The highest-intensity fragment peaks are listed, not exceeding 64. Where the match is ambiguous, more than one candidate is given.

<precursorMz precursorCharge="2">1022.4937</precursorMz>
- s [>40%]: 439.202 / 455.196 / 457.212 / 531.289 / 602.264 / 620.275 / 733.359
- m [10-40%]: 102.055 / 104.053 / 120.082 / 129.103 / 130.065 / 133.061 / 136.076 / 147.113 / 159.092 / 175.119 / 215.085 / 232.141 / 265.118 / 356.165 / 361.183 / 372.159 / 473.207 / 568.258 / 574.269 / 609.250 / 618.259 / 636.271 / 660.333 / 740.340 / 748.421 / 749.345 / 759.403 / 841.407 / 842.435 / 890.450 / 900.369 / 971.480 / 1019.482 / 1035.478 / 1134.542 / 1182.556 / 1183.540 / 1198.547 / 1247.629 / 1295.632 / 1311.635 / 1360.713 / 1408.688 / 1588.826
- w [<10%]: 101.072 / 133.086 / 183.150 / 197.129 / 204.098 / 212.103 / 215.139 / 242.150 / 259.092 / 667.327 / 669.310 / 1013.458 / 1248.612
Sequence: [-17.0265]-QIMTYLLYEM[+15.9949]VEGLEGR 0.80; alternatively [-17.0265]-QIM[+15.9949]TYLLYEMVEGLEGR 0.20
Observed mass: 2042.973 Da
Peaks accounted for (first sequence): y(1) at 175.119, y(2) at 232.141, y(3) at 361.183, y(5) at 531.289, y(6) at 660.333, y(7) at 759.403, y(9) at 1035.478, y(10) at 1198.547, y(11) at 1311.635, b(3) at 356.165, b(4) at 457.212, b(5) at 620.275, b(6) at 733.359, y(8)-CH4SO at 842.435, y(9)-CH4SO at 971.480, y(10)-CH4SO at 1134.542, y(11)-CH4SO at 1247.629, y(12)-CH4SO at 1360.713, b(4)-H2O at 439.202, b(5)-H2O at 602.264, a(2) at 197.129, internal TY at 265.118, Imm-Q at 101.072, Imm-E at 102.055, Imm-M at 104.053, Imm-Y at 136.076

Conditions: The material is from Trypanosoma brucei. Sample details: material: cells; time: bloodstream form. The peptides come from proteins digested with trypsin. For these measurements the instrument was Q Exactive. The peak lists were processed by MaxQuant, which moves fragments of known charge to their 1+ m/z.